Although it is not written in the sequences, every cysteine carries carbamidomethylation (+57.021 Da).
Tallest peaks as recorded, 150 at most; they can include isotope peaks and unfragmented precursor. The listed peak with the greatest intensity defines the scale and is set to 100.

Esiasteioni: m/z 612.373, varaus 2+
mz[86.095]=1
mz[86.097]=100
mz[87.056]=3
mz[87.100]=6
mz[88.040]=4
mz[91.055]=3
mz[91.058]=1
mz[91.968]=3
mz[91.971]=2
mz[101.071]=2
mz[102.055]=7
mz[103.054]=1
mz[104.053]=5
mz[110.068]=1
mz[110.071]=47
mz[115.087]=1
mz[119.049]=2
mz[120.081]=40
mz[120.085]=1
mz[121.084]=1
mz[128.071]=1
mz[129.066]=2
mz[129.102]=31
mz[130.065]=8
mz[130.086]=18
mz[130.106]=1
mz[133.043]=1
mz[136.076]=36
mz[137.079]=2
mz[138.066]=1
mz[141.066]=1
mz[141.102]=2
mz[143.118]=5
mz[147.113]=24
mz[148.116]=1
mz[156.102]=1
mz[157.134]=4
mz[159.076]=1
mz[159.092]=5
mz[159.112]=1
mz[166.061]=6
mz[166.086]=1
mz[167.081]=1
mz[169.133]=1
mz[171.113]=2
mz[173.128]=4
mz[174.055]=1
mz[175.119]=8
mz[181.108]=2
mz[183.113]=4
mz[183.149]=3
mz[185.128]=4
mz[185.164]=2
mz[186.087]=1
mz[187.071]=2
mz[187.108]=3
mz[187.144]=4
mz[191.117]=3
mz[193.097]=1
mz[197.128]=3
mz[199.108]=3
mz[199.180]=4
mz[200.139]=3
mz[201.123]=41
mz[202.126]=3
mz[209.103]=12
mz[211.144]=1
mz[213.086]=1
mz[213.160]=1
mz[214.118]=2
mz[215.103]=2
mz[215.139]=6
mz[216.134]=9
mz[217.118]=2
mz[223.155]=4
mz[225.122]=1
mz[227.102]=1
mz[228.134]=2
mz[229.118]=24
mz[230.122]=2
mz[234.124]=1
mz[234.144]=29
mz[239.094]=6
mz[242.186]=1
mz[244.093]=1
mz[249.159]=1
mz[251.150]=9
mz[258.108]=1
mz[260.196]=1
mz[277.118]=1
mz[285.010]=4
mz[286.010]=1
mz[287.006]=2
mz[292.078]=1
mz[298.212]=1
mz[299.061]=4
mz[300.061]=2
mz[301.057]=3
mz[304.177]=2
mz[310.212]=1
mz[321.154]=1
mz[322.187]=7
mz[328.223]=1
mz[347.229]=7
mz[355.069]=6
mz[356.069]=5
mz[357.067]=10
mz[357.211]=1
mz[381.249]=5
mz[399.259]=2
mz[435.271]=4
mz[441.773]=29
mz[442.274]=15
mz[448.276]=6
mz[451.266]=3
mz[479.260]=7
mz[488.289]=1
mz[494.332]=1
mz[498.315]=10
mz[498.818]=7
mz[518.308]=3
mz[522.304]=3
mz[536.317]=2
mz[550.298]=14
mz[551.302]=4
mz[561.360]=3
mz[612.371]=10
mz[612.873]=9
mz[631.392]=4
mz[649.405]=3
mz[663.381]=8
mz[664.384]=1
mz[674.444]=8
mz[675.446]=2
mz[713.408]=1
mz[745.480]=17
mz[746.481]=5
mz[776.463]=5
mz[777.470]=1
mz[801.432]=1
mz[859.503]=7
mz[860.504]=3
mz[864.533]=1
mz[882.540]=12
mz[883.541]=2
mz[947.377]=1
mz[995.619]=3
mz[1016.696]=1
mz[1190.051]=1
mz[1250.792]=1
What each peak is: 147.113 -> y1 +K | 234.144 -> y2 +S | 347.229 -> y3 +L | 448.276 -> y4 +T | 561.360 -> y5 +L | 674.444 -> y6 +L | 745.480 -> y7 +A | 882.540 -> y8 +H | 441.773 -> y8^2 | 995.619 -> y9 +I | 498.315 -> y9^2 | 229.118 -> b2 +DI | 479.260 -> b4 +IH | 550.298 -> b5 +A | 663.381 -> b6 +L | 776.463 -> b7 +L | 129.102 -> y1-H2O | 130.086 -> y1-NH3 | 216.134 -> y2-H2O | 217.118 -> y2-NH3 | 864.533 -> y8-H2O | 859.503 -> b8-H2O | 88.040 -> a1 | 201.123 -> a2 | 451.266 -> a4 | 522.304 -> a5 | 612.371 -> precursor^2 | 157.134 -> internal-AL-CO | 181.108 -> internal-HA-CO | 185.128 -> internal-AL | 187.144 -> internal-LT-CO | 197.128 -> internal-LT-H2O | 209.103 -> internal-HA | 215.139 -> internal-LT | 223.155 -> internal-IH-CO | 251.150 -> internal-IH | 298.212 -> internal-ALL | 310.212 -> internal-LLT-H2O | 322.187 -> internal-IHA | 328.223 -> internal-LLT | 399.259 -> internal-ALLT | 435.271 -> internal-IIHA | 86.097 -> imm. L/I | 110.071 -> imm. H | 87.100 -> imm. L/I M+1 | 130.106 -> y1-H2O M+1 | 148.116 -> y1 M+1 | 202.126 -> a2 M+1 | 230.122 -> b2 M+1 | 442.274 -> y8^2 M+1 | 498.818 -> y9^2 M+1 | 551.302 -> b5 M+1 | 612.873 -> precursor^2 M+1 | 664.384 -> b6 M+1 | 675.446 -> y6 M+1 | 746.481 -> y7 M+1 | 777.470 -> b7 M+1 | 860.504 -> b8-H2O M+1 | 883.541 -> y8 M+1
Likeliest peptide: DIIHALLTLSK (confident, 99%)
Mods: none | Monoisotopic mass: 1222.7285 Da | Bonds covered: 9 of 10 | Neutral mass: 1222.731 Da

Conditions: Proteins were digested with trypsin. Note that the data were acquired on Q Exactive with HCD fragmentation.